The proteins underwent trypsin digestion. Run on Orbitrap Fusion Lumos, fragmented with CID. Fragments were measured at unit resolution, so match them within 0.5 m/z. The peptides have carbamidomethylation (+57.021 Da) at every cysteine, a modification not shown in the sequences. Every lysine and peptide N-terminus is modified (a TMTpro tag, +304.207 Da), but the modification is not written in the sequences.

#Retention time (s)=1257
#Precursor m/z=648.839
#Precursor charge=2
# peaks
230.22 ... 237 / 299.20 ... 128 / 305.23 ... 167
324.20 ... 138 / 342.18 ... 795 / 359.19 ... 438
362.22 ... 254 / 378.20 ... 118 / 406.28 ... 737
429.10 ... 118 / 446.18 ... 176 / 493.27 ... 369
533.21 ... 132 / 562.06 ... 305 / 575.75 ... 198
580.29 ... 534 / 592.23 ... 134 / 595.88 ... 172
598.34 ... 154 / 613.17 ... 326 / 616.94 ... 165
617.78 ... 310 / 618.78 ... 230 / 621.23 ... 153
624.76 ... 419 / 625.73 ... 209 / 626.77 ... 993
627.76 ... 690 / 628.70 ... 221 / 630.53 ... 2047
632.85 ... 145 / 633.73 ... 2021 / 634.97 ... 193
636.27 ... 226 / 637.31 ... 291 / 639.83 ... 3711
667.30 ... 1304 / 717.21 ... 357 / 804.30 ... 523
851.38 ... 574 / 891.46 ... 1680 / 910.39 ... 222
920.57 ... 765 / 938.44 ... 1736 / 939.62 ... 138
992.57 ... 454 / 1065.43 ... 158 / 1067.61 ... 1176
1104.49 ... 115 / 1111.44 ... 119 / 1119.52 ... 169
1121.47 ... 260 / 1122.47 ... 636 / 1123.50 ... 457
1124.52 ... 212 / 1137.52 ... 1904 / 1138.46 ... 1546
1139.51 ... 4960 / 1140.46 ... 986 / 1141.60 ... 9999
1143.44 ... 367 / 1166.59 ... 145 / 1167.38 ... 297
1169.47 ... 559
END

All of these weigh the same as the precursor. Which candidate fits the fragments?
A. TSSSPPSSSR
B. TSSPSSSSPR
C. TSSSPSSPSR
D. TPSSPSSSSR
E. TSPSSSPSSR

C
The number of matched b and y ions is 12 for A, 12 for B, 14 for C, 4 for D and 8 for E.

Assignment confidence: 0.99
Annotation: precursor-H2O^2+ (639.83); b7 (938.44); y9 (891.46); b4 (667.30); y3-NH3 (342.18); b7-H2O (920.57); b1 (406.28); b9 (1122.47); b6 (851.38); b3 (580.29); y8 (804.30); b9 13C (1123.50); y3 (359.19); b2 (493.27); y7 (717.21); y6-NH3 (613.17); y4 (446.18); b7 13C (939.62)